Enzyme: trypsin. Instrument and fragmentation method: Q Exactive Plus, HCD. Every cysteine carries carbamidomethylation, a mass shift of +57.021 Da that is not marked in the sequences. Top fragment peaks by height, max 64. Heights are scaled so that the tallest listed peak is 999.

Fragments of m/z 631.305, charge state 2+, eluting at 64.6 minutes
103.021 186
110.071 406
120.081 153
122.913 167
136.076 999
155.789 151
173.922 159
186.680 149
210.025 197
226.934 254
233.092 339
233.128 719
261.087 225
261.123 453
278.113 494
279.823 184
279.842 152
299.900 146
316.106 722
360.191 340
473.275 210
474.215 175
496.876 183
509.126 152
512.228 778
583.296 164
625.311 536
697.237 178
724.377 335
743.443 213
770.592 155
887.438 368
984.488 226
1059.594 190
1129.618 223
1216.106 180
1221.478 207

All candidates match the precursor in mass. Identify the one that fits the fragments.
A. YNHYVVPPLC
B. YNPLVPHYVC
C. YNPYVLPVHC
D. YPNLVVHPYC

Best fit: C

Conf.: 0.99
Matched peaks: 110.071 imm. H | 136.076 imm. Y | 233.128 int. PY-CO | 261.087 b2-NH3 | 261.123 int. PY | 278.113 b2 | 316.106 y2 | 360.191 int. PYV | 473.275 int. PYVL | 512.228 y4 | 625.311 y5 | 724.377 y6 | 887.438 y7 | 984.488 y8